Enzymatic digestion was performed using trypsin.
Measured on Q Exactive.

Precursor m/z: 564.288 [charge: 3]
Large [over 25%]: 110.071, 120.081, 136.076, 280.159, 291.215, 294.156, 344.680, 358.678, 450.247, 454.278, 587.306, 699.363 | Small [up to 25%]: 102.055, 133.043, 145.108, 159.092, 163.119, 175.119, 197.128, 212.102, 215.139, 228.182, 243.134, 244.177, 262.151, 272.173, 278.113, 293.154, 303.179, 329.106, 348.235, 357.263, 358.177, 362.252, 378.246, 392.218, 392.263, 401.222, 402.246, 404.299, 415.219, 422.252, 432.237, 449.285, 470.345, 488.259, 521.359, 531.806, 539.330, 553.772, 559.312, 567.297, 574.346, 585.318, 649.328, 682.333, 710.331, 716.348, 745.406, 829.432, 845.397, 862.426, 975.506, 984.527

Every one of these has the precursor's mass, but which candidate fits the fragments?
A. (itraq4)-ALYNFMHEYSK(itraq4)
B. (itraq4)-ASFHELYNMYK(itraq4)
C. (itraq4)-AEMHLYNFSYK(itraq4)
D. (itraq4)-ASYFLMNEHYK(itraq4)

(itraq4)-ASFHELYNMYK(itraq4) (B).

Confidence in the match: 0.99
Annotation: 291.215: y1; 454.278: y2; 585.318: y3; 699.363: y4; 862.426: y5; 975.506: y6; 488.259: y6++; 303.179: b2; 450.247: b3; 587.306: b4; 294.156: b4++; 716.348: b5; 358.678: b5++; 829.432: b6; 415.219: b6++; 553.772: b8++; 682.333: y4-NH3; 845.397: y5-NH3; 432.237: b3-H2O; 422.252: a3; 559.312: a4; 215.139: int EL-CO; 243.134: int EL; 278.113: int YN; 102.055: Imm-E; 110.071: Imm-H; 120.081: Imm-F; 136.076: Imm-Y; 145.108: cleaved tag